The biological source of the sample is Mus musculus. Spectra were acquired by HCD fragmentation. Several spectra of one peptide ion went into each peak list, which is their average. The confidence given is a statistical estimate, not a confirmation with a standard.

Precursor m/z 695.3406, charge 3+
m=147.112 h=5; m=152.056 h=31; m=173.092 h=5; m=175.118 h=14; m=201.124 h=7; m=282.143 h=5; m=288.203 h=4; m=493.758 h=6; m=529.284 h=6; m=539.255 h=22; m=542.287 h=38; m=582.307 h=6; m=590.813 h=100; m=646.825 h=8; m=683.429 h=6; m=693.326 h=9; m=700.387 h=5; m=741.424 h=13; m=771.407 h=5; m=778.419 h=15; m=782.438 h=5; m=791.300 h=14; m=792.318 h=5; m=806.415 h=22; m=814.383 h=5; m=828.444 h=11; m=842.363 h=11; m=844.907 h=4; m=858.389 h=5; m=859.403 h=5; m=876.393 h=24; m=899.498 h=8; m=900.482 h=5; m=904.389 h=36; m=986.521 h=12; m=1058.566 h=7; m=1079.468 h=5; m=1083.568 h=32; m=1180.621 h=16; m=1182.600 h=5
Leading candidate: TPRDS(ph)PGIPPSAGAHQLFR
Reliability: 75%
Other possibilities: T(ph)PRDSPGIPPSAGAHQLFR, 25%
Marked peaks, taking the likeliest candidate: 175.118 y1 | 700.387 y5 | 828.444 y7 | 986.521 y9 | 493.758 y9²⁺ | 1083.568 y10 | 542.287 y10²⁺ | 1180.621 y11 | 590.813 y11²⁺ | 791.300 b7 | 904.389 b8 | 582.307 y11-NH3²⁺ | 539.255 b5-H3PO4 | 693.326 b7-H3PO4 | 806.415 b8-H3PO4 | 876.393 a8 | 282.143 internal PPS